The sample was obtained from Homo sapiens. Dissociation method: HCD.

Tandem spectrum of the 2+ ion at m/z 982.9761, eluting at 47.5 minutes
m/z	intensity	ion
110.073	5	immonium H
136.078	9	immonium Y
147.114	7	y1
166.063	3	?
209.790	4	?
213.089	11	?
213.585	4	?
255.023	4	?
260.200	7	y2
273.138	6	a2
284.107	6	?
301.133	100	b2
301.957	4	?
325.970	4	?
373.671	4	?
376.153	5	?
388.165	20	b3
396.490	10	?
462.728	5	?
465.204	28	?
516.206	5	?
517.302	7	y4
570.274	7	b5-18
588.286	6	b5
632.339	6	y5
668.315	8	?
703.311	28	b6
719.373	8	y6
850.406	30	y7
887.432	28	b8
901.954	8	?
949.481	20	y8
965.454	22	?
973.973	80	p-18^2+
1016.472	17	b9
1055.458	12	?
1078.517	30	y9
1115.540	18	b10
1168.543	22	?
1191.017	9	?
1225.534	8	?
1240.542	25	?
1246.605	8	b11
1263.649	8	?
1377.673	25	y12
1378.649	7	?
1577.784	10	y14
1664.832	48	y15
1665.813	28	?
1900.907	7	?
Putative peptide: YHSSIDALEVMSDQELK
Certainty: near certain, 99%
Modified residues: none | Calculated monoisotopic mass: 1963.9197 Da | Matched intensity: 67% | Cleavages seen: 12 of 16 | Protein's organism: Homo sapiens | Precursor neutral mass: 1963.938 Da